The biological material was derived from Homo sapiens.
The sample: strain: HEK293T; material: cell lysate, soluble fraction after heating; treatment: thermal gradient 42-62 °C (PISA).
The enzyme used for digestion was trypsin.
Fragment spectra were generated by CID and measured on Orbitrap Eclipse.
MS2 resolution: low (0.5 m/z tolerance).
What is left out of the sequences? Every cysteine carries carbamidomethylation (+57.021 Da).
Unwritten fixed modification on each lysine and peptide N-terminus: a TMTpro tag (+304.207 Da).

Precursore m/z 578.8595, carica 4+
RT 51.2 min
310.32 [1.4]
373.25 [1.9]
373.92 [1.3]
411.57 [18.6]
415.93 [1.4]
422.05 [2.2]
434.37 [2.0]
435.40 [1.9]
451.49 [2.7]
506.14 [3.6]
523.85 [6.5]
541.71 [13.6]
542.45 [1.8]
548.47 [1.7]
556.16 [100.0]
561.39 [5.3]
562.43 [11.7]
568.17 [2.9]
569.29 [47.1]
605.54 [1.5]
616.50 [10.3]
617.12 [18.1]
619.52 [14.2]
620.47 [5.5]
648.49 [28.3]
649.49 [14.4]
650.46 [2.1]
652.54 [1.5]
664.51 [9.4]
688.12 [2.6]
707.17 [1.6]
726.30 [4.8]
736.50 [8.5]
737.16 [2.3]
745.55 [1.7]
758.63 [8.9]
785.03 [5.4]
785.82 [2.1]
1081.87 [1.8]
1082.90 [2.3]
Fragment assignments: 556.16 [y11^3], 648.49 [b3], 649.49 [b3+i], 541.71 [b8^2], 616.50 [y6^2], 506.14 [b7^2], 568.17 [y5^2], 451.49 [y1]
Candidate: ETLPPPAAPPKPGK
Confidence: secure
Competing matches: none
Chemical formula: C89[13C]21H181N19[15N]6O27
Theoretical neutral mass: 2311.4085 Da
Precursor error: +0.2 ppm
Protein match: Ras-associated and pleckstrin homology domains-containing protein 1 (RAPH1, Q70E73)
Stretches of unproven order: E1-L3, P4-A7, P10-G13